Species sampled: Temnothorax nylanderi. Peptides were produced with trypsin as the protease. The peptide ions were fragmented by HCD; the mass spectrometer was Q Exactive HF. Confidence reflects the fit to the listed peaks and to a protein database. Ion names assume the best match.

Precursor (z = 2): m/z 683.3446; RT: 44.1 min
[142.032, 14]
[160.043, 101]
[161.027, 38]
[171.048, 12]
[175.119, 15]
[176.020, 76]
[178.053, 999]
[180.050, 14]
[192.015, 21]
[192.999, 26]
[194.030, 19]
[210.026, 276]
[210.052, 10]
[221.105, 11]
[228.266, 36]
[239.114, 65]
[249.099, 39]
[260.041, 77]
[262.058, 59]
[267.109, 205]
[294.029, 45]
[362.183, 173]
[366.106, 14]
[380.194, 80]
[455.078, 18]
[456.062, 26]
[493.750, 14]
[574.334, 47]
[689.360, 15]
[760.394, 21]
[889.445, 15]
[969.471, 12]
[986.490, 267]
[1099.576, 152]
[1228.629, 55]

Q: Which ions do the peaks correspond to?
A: 175.119 y1 +R, 574.334 y5, 689.360 y6 +D, 760.394 y7 +A, 889.445 y8 +E, 986.490 y9 +P, 493.750 y9++, 1099.576 y10 +L, 1228.629 y11 +E, 267.109 b2 +HE, 380.194 b3 +L, 969.471 y9-NH3, 249.099 b2-H2O, 362.183 b3-H2O, 239.114 a2

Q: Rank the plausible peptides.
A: HELPEADLTQGR
ID confidence: firm

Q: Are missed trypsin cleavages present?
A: No missed cleavages.